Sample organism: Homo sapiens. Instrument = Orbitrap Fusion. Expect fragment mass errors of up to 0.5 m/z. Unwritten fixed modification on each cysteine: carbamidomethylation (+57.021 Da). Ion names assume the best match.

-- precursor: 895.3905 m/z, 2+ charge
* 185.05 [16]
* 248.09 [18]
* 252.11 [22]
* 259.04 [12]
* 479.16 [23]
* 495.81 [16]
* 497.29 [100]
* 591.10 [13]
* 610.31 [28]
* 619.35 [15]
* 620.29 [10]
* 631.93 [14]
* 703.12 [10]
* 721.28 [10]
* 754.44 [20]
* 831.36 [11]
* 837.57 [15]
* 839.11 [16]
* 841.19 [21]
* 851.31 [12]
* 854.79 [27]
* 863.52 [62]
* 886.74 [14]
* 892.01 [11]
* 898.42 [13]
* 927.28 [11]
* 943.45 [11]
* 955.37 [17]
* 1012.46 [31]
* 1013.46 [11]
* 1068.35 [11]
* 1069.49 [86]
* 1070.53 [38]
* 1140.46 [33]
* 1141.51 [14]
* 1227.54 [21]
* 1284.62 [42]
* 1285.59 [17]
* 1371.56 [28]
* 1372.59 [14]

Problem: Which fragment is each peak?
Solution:
185.05  y(1) +R[Label:13C(6)15N(4)]
497.29  y(4) +PSQ
610.31  y(5) +L
754.44  y(7) +GS
898.42  y(9) +GS
955.37  y(10) +G
1012.46  y(11) +G
1069.49  y(12) +G
1140.46  y(13) +A
1227.54  y(14) +S
1284.62  y(15) +G
1371.56  y(16) +S
259.04  b(4)
721.28  b(9)
479.16  y(4)-H2O
703.12  b(9)-H2O
1013.46  y(11) M+1
1070.53  y(12) M+1
1141.51  y(13) M+1
1285.59  y(15) M+1
1372.59  y(16) M+1

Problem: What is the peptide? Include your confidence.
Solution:
1) GGGSCSGSAGGGGSGSLPSQR[Label:13C(6)15N(4)] (confidence 0.99)

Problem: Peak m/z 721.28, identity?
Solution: The identity of the m/z 721.28 peak is b(9): the first 9 residues (GGGSCSGSA), charge 1+.

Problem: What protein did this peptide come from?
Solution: Protein CASC3 (CASC3, O15234), residues 32 to 52.